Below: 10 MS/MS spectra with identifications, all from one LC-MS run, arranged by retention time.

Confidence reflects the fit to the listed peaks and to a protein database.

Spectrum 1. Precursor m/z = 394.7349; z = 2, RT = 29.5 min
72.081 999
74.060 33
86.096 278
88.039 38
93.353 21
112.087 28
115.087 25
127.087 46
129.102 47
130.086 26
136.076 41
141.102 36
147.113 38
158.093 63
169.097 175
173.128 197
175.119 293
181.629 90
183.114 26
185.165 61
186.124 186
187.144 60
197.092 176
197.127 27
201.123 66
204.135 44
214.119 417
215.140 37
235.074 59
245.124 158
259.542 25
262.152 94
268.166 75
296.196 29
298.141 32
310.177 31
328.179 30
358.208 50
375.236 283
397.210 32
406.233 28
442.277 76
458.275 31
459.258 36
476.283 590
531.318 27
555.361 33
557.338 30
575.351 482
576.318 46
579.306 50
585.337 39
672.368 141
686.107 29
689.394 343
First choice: VNVTLSR, 99%
Mass error: +0.1 ppm
Explained intensity: 80%
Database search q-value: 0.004
Precursor neutral mass: 787.455 Da
Peak annotations: 175.119 y1, 262.152 y2, 375.236 y3, 476.283 y4, 575.351 y5, 689.394 y6, 214.119 b2, 158.093 y1-NH3, 245.124 y2-NH3, 358.208 y3-NH3, 458.275 y4-H2O, 459.258 y4-NH3, 557.338 y5-H2O, 672.368 y6-NH3, 197.092 b2-NH3, 397.210 b4-NH3, 186.124 a2, 173.128 internal-VT-CO, 183.114 internal-VT-H2O, 187.144 internal-TL-CO, 197.127 internal-TL-H2O, 201.123 internal-VT, 215.140 internal-TL, 72.081 V immonium, 74.060 T immonium, 86.096 L/I immonium, 112.087 R-NH3 immonium

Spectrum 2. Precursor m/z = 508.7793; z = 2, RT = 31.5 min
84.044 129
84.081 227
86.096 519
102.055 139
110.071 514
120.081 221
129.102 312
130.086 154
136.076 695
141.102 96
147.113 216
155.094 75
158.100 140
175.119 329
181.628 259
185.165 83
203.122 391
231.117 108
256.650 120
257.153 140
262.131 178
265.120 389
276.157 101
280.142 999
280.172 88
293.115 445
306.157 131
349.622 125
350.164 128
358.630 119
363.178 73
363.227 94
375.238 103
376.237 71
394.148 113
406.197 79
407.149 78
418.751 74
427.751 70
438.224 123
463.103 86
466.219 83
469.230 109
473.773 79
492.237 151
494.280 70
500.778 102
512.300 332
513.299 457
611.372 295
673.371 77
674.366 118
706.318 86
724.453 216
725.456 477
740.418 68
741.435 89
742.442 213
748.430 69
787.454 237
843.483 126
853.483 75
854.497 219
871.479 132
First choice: YELVHTVR, 99%
Mass error: -1.0 ppm
Explained intensity: 36%
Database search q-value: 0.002
Precursor neutral mass: 1015.544 Da
Peak annotations: 175.119 y1, 375.238 y3, 512.300 y4, 256.650 y4++, 611.372 y5, 724.453 y6, 853.483 y7, 293.115 b2, 406.197 b3, 494.280 y4-H2O, 363.178 b6-H2O++, 265.120 a2, 84.044 E-H2O immonium, 86.096 L/I immonium, 102.055 E immonium, 110.071 H immonium, 136.076 Y immonium

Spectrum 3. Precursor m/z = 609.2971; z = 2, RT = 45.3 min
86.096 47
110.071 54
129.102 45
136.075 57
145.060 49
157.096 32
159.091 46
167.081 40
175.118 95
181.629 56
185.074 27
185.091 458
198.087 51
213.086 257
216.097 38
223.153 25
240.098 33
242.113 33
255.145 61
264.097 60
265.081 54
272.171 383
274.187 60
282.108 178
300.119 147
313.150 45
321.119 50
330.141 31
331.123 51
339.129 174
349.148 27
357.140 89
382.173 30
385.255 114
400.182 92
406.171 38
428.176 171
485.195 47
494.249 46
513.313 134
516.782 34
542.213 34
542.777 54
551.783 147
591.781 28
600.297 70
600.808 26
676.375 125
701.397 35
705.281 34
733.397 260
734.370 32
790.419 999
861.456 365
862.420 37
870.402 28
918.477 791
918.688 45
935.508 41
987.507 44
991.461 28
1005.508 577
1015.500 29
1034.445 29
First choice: DPSGAGGYQIPR, 99%
Mass error: -3.3 ppm
Explained intensity: 84%
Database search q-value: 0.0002
Precursor neutral mass: 1216.580 Da
Peak annotations: 175.118 y1, 272.171 y2, 385.255 y3, 513.313 y4, 676.375 y5, 733.397 y6, 790.419 y7, 861.456 y8, 918.477 y9, 1005.508 y10, 551.783 y11++, 213.086 b2, 300.119 b3, 357.140 b4, 428.176 b5, 485.195 b6, 705.281 b8, 255.145 y2-NH3, 494.249 y10-H2O++, 542.777 y11-H2O++, 282.108 b3-H2O, 339.129 b4-H2O, 185.091 a2, 400.182 a5, 600.297 precursor-H2O++, 145.060 internal-SG, 198.087 internal-SGA-H2O, 216.097 internal-SGA, 242.113 internal-PSG, 313.150 internal-PSGA, 349.148 internal-GYQ, 406.171 internal-GGYQ, 86.096 L/I immonium, 136.075 Y immonium

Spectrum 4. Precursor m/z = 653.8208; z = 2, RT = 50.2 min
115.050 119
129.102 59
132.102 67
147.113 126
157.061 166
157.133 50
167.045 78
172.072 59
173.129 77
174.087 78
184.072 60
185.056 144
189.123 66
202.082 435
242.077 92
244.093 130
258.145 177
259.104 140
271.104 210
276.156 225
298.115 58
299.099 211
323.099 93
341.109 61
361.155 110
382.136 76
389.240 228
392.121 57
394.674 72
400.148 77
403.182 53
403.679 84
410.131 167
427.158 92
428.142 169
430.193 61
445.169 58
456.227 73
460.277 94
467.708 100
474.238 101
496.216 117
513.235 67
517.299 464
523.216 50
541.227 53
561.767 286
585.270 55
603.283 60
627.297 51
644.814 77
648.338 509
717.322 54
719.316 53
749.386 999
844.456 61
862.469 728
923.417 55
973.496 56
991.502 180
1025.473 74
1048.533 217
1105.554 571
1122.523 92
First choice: SNGGELTMGAIEK, 99%
Mass error: +2.7 ppm
Explained intensity: 69%
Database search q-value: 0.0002
Precursor neutral mass: 1305.627 Da
Peak annotations: 147.113 y1, 276.156 y2, 389.240 y3, 460.277 y4, 517.299 y5, 648.338 y6, 749.386 y7, 862.469 y8, 1048.533 y10, 1105.554 y11, 202.082 b2, 259.104 b3, 445.169 b5, 129.102 y1-H2O, 258.145 y2-H2O, 844.456 y8-H2O, 973.496 y9-H2O, 184.072 b2-H2O, 185.056 b2-NH3, 242.077 b3-NH3, 298.115 b4-H2O, 299.099 b4-NH3, 427.158 b5-H2O, 428.142 b5-NH3, 541.227 b6-NH3, 174.087 a2, 644.814 precursor-H2O++, 115.050 internal-GG, 172.072 internal-NG, 244.093 internal-GGE, 361.155 internal-TMGA

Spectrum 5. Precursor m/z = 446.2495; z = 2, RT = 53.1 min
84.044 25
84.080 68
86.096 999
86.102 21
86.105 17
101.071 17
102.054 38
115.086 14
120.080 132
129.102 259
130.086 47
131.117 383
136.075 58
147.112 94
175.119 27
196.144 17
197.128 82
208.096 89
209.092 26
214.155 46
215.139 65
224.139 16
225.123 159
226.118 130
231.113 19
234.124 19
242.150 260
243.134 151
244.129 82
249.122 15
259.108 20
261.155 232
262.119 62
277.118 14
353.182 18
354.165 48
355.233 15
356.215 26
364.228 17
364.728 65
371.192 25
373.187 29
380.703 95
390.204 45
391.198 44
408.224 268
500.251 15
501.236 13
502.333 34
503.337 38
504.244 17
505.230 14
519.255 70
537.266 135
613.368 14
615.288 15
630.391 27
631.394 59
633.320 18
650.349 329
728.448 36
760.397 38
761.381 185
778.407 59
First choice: LQLEFNK, 99%
Mass error: -1.9 ppm
Explained intensity: 76%
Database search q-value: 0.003
Precursor neutral mass: 890.484 Da
Peak annotations: 147.112 y1, 261.155 y2, 408.224 y3, 537.266 y4, 650.349 y5, 778.407 y6, 242.150 b2, 355.233 b3, 129.102 y1-H2O, 130.086 y1-NH3, 244.129 y2-NH3, 391.198 y3-NH3, 519.255 y4-H2O, 633.320 y5-NH3, 760.397 y6-H2O, 761.381 y6-NH3, 380.703 y6-H2O++, 224.139 b2-H2O, 225.123 b2-NH3, 214.155 a2, 215.139 internal-LE-CO, 234.124 internal-FN-CO, 243.134 internal-LE, 249.122 internal-EF-CO, 259.108 internal-EF-H2O, 262.119 internal-FN, 277.118 internal-EF, 353.182 internal-QLE-H2O, 371.192 internal-QLE, 390.204 internal-LEF, 504.244 internal-LEFN, 84.044 E-H2O immonium, 84.080 K-NH3 immonium, 86.096 L/I immonium, 101.071 Q immonium, 102.054 E immonium, 120.080 F immonium

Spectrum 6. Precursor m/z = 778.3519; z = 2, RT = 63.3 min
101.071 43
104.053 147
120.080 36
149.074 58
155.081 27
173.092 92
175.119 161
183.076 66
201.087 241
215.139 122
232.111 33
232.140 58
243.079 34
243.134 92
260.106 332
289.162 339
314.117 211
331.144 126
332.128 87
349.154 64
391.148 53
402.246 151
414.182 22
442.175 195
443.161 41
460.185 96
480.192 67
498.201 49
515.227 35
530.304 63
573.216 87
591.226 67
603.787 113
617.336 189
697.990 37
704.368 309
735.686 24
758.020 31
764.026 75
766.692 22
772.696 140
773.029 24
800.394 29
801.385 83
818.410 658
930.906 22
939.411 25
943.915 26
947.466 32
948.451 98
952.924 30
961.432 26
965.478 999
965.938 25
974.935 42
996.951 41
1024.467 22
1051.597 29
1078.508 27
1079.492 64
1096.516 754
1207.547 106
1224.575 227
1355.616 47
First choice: EAMQMFNSSQIGGR, 99%
Mass error: -1.7 ppm
Explained intensity: 85%
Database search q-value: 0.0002
Precursor neutral mass: 1554.689 Da
Peak annotations: 175.119 y1, 232.140 y2, 289.162 y3, 402.246 y4, 530.304 y5, 617.336 y6, 704.368 y7, 818.410 y8, 965.478 y9, 1096.516 y10, 1224.575 y11, 1355.616 y12, 201.087 b2, 332.128 b3, 460.185 b4, 591.226 b5, 800.394 y8-H2O, 801.385 y8-NH3, 947.466 y9-H2O, 948.451 y9-NH3, 1078.508 y10-H2O, 1079.492 y10-NH3, 1207.547 y11-NH3, 603.787 y11-H2O++, 183.076 b2-H2O, 314.117 b3-H2O, 442.175 b4-H2O, 443.161 b4-NH3, 573.216 b5-H2O, 173.092 a2, 232.111 internal-MQ-CO, 260.106 internal-MQ, 331.144 internal-AMQ, 391.148 internal-MQM, 480.192 internal-MFNS, 101.071 Q immonium, 104.053 M immonium, 120.080 F immonium

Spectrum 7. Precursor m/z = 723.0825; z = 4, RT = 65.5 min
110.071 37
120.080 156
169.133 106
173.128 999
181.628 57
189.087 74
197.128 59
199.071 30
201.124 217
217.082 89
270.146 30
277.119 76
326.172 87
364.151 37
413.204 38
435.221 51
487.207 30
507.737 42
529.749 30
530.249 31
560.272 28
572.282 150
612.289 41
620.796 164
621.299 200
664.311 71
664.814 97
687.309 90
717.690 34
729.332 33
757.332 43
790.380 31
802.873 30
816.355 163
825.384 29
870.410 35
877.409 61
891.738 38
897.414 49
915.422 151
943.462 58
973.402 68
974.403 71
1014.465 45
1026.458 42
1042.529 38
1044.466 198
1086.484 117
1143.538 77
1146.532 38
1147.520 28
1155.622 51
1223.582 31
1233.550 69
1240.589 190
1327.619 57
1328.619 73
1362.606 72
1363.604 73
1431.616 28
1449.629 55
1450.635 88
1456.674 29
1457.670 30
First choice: SLSENDAGRNELFESPVEVEDHNSSK, 90%
Mass error: -1.8 ppm
Explained intensity: 75%
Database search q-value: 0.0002
Taxon: Arabidopsis thaliana
Precursor neutral mass: 2888.301 Da
Peak annotations: 435.221 y4, 572.282 y5, 687.309 y6, 816.355 y7, 915.422 y8, 1143.538 y10, 1240.589 y11, 620.796 y11++, 1327.619 y12, 664.311 y12++, 1456.674 y13, 201.124 b2, 1044.466 b10, 825.384 b15++, 1328.619 b24++, 897.414 y8-H2O, 1223.582 y11-NH3, 612.289 y11-NH3++, 270.146 b3-H2O, 1026.458 b10-H2O, 1363.604 b25-NH3++, 173.128 a2, 169.133 internal-PV-CO, 189.087 internal-SE-CO, 197.128 internal-PV, 199.071 internal-SE-H2O, 217.082 internal-SE, 277.119 internal-FE, 326.172 internal-PVE, 364.151 internal-FES, 413.204 internal-ESPV, 110.071 H immonium, 120.080 F immonium, 621.299 y11++ isotope, 664.814 y12++ isotope, 1457.670 y13 isotope

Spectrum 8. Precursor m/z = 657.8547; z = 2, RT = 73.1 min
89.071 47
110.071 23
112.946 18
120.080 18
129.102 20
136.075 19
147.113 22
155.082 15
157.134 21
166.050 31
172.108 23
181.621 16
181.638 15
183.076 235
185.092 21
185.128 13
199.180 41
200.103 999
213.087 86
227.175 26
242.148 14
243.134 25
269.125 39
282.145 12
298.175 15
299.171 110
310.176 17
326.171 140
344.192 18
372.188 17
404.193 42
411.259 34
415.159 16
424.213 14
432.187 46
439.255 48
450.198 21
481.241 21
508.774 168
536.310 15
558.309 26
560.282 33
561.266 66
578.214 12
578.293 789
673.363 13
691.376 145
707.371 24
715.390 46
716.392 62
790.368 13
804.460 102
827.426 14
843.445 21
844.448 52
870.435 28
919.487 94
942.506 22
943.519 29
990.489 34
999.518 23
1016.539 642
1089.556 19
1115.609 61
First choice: AQVPDILPGNYK, 99%
Mass error: -2.4 ppm
Explained intensity: 83%
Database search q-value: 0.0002
Precursor neutral mass: 1313.695 Da
Peak annotations: 147.113 y1, 310.176 y2, 481.241 y4, 578.293 y5, 691.376 y6, 804.460 y7, 919.487 y8, 1016.539 y9, 508.774 y9++, 1115.609 y10, 558.309 y10++, 200.103 b2, 299.171 b3, 129.102 y1-H2O, 561.266 y5-NH3, 999.518 y9-NH3, 183.076 b2-NH3, 282.145 b3-NH3, 172.108 a2, 155.082 internal-PG, 185.092 internal-PD-CO, 199.180 internal-IL-CO, 213.087 internal-PD, 227.175 internal-IL, 269.125 internal-PGN, 326.171 internal-PDI, 432.187 internal-PGNY, 439.255 internal-PDIL, 536.310 internal-PDILP, 136.075 Y immonium

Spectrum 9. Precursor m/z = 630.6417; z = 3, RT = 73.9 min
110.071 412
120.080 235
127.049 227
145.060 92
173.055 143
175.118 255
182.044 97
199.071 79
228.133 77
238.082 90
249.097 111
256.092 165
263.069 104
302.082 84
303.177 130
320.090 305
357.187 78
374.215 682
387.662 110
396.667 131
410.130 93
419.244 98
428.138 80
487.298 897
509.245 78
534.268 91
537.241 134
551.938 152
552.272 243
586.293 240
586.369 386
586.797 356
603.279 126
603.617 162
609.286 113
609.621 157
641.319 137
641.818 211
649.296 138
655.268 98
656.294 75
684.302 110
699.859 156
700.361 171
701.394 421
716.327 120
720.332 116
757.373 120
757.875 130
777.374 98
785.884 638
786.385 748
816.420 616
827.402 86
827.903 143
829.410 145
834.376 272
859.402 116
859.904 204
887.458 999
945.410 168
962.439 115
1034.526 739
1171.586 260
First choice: DDM(+15.99)KPIIVQNADDIMR, 90%
Mass error: +0.5 ppm
Explained intensity: 11%
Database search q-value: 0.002
Precursor neutral mass: 1888.903 Da
Peak annotations: 175.118 y1, 419.244 y3, 534.268 y4, 649.296 y5, 720.332 y6, 834.376 y7, 962.439 y8, 716.327 b6, 829.410 b7, 945.410 y8-NH3

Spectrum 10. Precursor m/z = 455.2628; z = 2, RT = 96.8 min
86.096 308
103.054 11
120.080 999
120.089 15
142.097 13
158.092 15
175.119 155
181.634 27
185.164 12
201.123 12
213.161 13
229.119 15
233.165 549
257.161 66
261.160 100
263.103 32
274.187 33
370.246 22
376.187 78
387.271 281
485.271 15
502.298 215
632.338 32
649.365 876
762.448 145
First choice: FLFDIVR, 99%
Mass error: -1.0 ppm
Explained intensity: 98%
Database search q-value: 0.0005
Taxon: Arabidopsis thaliana
Precursor neutral mass: 908.511 Da
Peak annotations: 175.119 y1, 274.187 y2, 387.271 y3, 502.298 y4, 649.365 y5, 762.448 y6, 261.160 b2, 158.092 y1-NH3, 257.161 y2-NH3, 370.246 y3-NH3, 485.271 y4-NH3, 632.338 y5-NH3, 233.165 a2, 185.164 internal-IV-CO, 201.123 internal-DI-CO, 213.161 internal-IV, 229.119 internal-DI, 263.103 internal-FD, 376.187 internal-LFD, 86.096 L/I immonium, 120.080 F immonium

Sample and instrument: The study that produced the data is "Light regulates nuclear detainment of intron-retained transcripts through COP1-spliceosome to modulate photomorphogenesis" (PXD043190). Source organism: Arabidopsis thaliana. Recorded for this sample: genotype: DCS3 overexpression (HA tag); treatment: immunoprecipitation bait DCS3 (HA tag). Digestion: trypsin. Precursors were fragmented using HCD; instrument: Orbitrap Fusion.